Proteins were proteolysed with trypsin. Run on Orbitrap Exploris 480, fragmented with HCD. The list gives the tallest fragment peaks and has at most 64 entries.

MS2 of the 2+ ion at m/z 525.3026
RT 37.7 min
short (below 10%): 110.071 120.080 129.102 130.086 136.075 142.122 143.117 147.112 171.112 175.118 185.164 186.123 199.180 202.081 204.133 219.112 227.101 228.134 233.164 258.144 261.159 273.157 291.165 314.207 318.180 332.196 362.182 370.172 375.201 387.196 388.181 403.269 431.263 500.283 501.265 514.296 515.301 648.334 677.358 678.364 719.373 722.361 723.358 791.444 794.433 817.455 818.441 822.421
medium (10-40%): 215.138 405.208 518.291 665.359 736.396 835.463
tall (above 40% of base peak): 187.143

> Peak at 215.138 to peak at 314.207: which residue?
A residue mass of 99.068, that of valine (V), matches the observed gap of 99.069.

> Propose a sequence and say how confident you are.
  TIVAFLNSGK (99%)

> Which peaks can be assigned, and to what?
120.080 -> imm(F), 129.102 -> y1-H2O, 130.086 -> y1-NH3, 143.117 -> int. VA-CO, 147.112 -> y1, 171.112 -> int. VA, 186.123 -> y2-H2O, 187.143 -> a2, 202.081 -> int. NS, 204.133 -> y2, 215.138 -> b2, 219.112 -> int. AF, 228.134 -> int. LN, 233.164 -> int. FL-CO, 261.159 -> int. FL, 273.157 -> y3-H2O, 291.165 -> y3, 314.207 -> b3, 318.180 -> int. VAF, 332.196 -> int. AFL, 375.201 -> int. FLN, 387.196 -> y4-H2O, 388.181 -> y4-NH3, 405.208 -> y4, 431.263 -> int. IVAF, 500.283 -> y5-H2O, 501.265 -> y5-NH3, 514.296 -> b5-H2O, 518.291 -> y5, 648.334 -> y6-NH3, 665.359 -> y6, 719.373 -> y7-NH3, 736.396 -> y7, 817.455 -> y8-H2O, 818.441 -> y8-NH3, 835.463 -> y8

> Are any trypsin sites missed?
The peptide contains none.

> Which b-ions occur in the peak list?
b2 and b3.

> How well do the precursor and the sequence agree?
The calculated value is m/z 525.3031, and the resulting error is -1.0 ppm.